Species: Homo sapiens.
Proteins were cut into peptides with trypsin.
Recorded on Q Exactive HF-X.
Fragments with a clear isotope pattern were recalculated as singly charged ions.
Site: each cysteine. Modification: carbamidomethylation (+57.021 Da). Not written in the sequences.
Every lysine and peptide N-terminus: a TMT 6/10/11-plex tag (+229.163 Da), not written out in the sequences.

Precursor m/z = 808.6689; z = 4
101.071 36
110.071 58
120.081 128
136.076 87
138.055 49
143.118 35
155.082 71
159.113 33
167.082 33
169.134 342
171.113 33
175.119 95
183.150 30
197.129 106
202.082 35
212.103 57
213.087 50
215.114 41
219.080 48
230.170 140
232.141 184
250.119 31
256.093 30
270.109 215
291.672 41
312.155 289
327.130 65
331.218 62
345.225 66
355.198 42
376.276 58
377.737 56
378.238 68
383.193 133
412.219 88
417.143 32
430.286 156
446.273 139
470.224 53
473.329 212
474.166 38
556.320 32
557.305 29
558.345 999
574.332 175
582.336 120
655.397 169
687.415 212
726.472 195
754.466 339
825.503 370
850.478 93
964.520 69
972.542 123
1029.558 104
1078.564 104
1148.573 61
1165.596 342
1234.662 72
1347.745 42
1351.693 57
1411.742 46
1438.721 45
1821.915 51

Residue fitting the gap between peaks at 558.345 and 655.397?
Peak-to-peak difference 97.052; matches proline (P), residue mass 97.053.

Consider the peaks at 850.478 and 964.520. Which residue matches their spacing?
The gap equals 114.042 and corresponds to asparagine (N), which has a residue mass of 114.043.

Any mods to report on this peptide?
Yes. Modification entry: oxidation on M7.

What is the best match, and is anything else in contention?
#1 TVQPVAM(ox)GPDGLPVDASSVSNNYIQTLGR, near certain

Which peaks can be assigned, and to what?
{"101.07": "Q immonium", "136.08": "Y immonium", "143.12": "internal-VA-CO", "155.08": "internal-GP", "169.13": "internal-PV-CO", "171.11": "internal-VA", "175.12": "y_1+", "197.13": "internal-PV", "202.08": "internal-SN", "213.09": "internal-PD", "215.11": "y_2-NH3+", "219.08": "internal-AM(ox)", "230.17": "intact tag", "232.14": "y_2+", "270.11": "internal-GPD", "312.16": "internal-PVD", "327.13": "internal-GPDG", "331.22": "b_1+", "345.23": "y_3+", "383.19": "internal-PDGL", "417.14": "internal-M(ox)GPD", "430.29": "b_2+", "446.27": "y_4+", "470.22": "internal-PVDAS", "556.32": "y_5-H2O+", "557.31": "y_5-NH3+", "558.35": "b_3+", "574.33": "y_5+", "655.40": "b_4+", "687.42": "y_6+", "726.47": "a_5+", "754.47": "b_5+", "825.50": "b_6+", "850.48": "y_7+", "964.52": "y_8+", "972.54": "b_7+", "1029.56": "b_8+", "1078.56": "y_9+", "1148.57": "y_10-NH3+", "1165.60": "y_10+", "1234.66": "b_11-CH4SO+", "1347.75": "b_12-CH4SO+", "1351.69": "y_12+", "1411.74": "b_12+", "1438.72": "y_13+"}